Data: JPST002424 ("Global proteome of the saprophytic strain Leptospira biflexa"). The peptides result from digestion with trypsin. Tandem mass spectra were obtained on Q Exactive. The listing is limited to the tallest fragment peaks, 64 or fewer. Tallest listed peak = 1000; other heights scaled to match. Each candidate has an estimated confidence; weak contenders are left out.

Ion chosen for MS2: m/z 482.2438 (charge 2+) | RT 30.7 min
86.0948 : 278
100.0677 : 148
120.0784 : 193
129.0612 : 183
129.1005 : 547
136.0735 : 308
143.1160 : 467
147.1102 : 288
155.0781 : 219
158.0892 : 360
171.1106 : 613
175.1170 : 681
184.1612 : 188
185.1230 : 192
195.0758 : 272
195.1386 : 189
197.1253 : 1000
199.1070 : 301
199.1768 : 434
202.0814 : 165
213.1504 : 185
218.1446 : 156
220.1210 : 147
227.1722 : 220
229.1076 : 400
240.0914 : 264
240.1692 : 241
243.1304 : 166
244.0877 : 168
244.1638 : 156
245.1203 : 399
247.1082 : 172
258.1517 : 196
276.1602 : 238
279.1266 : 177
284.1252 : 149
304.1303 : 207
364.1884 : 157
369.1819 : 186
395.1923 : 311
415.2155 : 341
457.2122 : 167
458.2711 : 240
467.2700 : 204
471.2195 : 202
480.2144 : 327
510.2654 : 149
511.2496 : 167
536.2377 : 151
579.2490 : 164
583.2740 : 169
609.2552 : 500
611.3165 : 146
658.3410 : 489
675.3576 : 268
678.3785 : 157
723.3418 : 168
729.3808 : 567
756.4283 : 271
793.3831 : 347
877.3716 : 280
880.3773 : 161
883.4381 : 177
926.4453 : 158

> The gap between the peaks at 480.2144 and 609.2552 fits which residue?
Peak-to-peak difference 129.0408; matches glutamate (E), residue mass 129.0426.

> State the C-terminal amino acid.
R (arginine).

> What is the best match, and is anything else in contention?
{"AVALEM(+15.99)ASR": 0.95}

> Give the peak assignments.
y_1 at 175.1170, y_4 at 480.2144, y_5 at 609.2552, y_7 at 793.3831, b_2 at 171.1106, y_1-NH3 at 158.0892, y_2-NH3 at 245.1203, y_6-CH4SO at 658.3410, y_7-CH4SO at 729.3808, a_2 at 143.1160, imm(L/I) at 86.0948

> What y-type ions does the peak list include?
y1, y4, y5 and y7.

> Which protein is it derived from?
3-oxoacyl-[acyl-carrier-protein] reductase (fabG, M6VGC2, Leptospira noguchii), residues 170 to 178; the same sequence is also encoded elsewhere (other genes: 2).

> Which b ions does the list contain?
b2.